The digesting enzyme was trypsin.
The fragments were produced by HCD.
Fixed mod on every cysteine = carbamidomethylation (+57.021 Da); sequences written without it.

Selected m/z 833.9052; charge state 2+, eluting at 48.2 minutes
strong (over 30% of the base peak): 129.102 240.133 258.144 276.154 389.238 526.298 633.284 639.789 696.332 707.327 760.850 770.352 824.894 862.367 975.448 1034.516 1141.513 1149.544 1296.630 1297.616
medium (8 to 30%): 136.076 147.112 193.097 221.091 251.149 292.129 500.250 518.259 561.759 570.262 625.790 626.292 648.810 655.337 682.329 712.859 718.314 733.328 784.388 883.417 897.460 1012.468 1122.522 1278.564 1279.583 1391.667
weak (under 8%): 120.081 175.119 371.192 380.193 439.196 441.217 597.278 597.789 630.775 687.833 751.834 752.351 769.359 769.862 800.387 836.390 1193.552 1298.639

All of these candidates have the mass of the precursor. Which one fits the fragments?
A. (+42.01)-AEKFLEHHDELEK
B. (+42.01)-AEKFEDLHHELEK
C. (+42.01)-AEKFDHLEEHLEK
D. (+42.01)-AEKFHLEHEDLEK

Choice C, (+42.01)-AEKFDHLEEHLEK. b and y ions with a match: 16 for A, 16 for B, 24 for C and 16 for D.

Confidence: almost certain
Annotation: imm. F (120.081) | y(1)-H2O (129.102) | y(1) (147.112) | internal HL (251.149) | y(2)-H2O (258.144) | y(2) (276.154) | b(3) (371.192) | internal HLE (380.193) | y(3) (389.238) | b(4)-H2O (500.250) | b(4) (518.259) | y(4) (526.298) | b(10)-H2O^2+ (630.775) | b(5) (633.284) | b(10)^2+ (639.789) | y(10)^2+ (648.810) | y(5) (655.337) | b(11)^2+ (696.332) | y(11)^2+ (712.859) | b(12)^2+ (760.850) | b(6) (770.352) | y(6) (784.388) | precursor-H2O^2+ (824.894) | b(7) (883.417) | y(7) (897.460) | b(8) (1012.468) | y(8) (1034.516) | b(9) (1141.513) | y(9) (1149.544) | b(10) (1278.564) | y(10)-NH3 (1279.583) | y(10) (1296.630) | b(11) (1391.667)